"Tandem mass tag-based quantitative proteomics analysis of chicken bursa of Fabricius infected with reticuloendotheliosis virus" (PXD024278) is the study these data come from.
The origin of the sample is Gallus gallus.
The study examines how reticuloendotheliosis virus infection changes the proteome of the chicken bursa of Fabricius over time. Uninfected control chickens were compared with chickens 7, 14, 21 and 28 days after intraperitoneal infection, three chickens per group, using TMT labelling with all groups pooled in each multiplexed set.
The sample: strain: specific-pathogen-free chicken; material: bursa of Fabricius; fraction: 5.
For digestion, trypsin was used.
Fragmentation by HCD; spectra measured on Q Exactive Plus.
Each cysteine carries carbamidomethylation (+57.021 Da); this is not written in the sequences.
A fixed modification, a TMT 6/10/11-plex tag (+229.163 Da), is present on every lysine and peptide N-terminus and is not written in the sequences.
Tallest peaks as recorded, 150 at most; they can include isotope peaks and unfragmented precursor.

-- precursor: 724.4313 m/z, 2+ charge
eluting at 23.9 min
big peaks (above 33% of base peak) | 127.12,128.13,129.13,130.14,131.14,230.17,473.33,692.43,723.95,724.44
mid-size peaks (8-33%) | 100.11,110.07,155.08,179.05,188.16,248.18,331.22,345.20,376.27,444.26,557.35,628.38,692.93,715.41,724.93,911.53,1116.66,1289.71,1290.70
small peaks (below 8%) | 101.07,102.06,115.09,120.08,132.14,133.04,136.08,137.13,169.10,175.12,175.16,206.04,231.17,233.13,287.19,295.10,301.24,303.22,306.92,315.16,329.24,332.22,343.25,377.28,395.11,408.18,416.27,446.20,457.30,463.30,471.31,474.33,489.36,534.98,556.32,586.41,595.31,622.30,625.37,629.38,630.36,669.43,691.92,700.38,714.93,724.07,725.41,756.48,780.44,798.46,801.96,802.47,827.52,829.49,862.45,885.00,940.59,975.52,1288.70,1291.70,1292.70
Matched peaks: 127.12 is reporter | 128.13 is reporter | 129.13 is reporter | 130.14 is reporter | 131.14 is reporter | 132.14 is reporter 13C | 230.17 is whole tag | 231.17 is whole tag 13C | 345.20 is b1 | 376.27 is y1 | 377.28 is y1 13C | 416.27 is a2 | 444.26 is b2 | 473.33 is y2 | 474.33 is y2 13C | 557.35 is b3 | 586.41 is y3 | 628.38 is b4 | 629.38 is b4 13C | 692.43 is precursor-CH4SO^2 | 692.93 is precursor-CH4SO^2 13C | 715.41 is b5 | 827.52 is y6-CH4SO | 862.45 is b6 | 911.53 is b7-CH4SO | 940.59 is y7-CH4SO | 975.52 is b7
Rank 1: DVLASM(+15.99)IPK, probability 0.99
Molecular formula: C59[13C]8H116N12[15N]2O18S
Calculated mass: 1446.8522 Da
Precursor mass error: -2.9 ppm
Explained intensity: 63%
Source protein: Citrate synthase (CS, A0A8V1A0Y3)
Protein's organism: Gallus gallus
Order not fixed by the main ion series: none